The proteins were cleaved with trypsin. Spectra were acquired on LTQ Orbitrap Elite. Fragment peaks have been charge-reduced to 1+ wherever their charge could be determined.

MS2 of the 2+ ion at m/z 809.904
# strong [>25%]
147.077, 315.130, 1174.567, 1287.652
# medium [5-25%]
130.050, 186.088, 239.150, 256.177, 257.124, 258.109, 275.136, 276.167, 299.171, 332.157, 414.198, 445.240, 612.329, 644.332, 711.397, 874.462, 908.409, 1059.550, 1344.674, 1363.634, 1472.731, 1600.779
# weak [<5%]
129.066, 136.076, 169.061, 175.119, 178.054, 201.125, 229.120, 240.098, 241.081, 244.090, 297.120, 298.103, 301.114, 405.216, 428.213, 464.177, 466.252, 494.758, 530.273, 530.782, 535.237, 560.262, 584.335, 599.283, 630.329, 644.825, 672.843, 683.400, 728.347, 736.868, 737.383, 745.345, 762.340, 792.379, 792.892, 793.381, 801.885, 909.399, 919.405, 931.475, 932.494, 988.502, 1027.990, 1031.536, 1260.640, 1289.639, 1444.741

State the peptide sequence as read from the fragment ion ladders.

Precursor m/z = 809.904, charge = 2+, neutral mass = 1617.793 Da.

y ions: C-terminus first, starting mass water plus a proton (19.018):
y1 147.077: +128.059 = Q
y2 275.136: +128.059 = Q
y3 332.157: +57.021 = G
y4 445.240: +113.083 = L/I
y5 560.262: +115.022 = D
y? 745.345: +185.083 = possibly A + N, or G + Q (order not shown)
y? 908.409: +163.064 = Y
y? 1363.634: +455.225 = residues not identified by this step
Gap from the last y ion to MH+: 255.17 = possibly R + V (order not shown)

b series, N-terminal residue first, counted from a proton (1.007):
b2 256.177: +255.170 = possibly R + V (order not shown)
b? 612.329: +356.152 = residues not identified by this step
b? 711.397: +99.068 = V
b? 874.462: +163.065 = Y
b? 931.475: +57.013 = G
b? 988.502: +57.027 = G
b? 1059.550: +71.048 = A
b? 1174.567: +115.017 = D
b? 1287.652: +113.085 = L/I
b? 1344.674: +57.022 = G
b? 1472.731: +128.057 = Q
How far from the last b ion to MH+ minus water? 128.06 = Q

Partial sequence: <255.170><356.152>VYGGADLGQQ. Leu and Ile weigh the same, so both are written L.

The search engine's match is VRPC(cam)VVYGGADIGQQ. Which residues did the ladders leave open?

The gap of 255.170 is VR, calculated 255.170.
The gap of 356.152 is PC(cam)V, calculated 356.152.
Total: 1617.793 Da calculated, 1617.793 Da from the precursor.

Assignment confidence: very strong
Peak assignments:
y1 147.077
y2 275.136
y3 332.157
y4 445.240
y5 560.262
y8 745.345
y9 908.409
y13 1363.634
b2 256.177
b5 612.329
b6 711.397
b7 874.462
b8 931.475
b9 988.502
b9++ 494.758
b10 1059.550
b10++ 530.273
b11 1174.567
b12 1287.652
b12++ 644.332
b13 1344.674
b13++ 672.843
b14 1472.731
b14++ 736.868
y1-H2O 129.066
y1-NH3 130.050
y2-H2O 257.124
y2-NH3 258.109
y3-NH3 315.130
y4-NH3 428.213
b2-NH3 239.150
b14-NH3++ 728.347
a5 584.335
a6 683.400
a14 1444.741
internal-GQ 186.088
internal-DI-CO 201.125
internal-DI 229.120
internal-GAD 244.090
internal-IGQ 299.171
internal-GGAD 301.114
internal-DIGQ 414.198
imm(Y) 136.076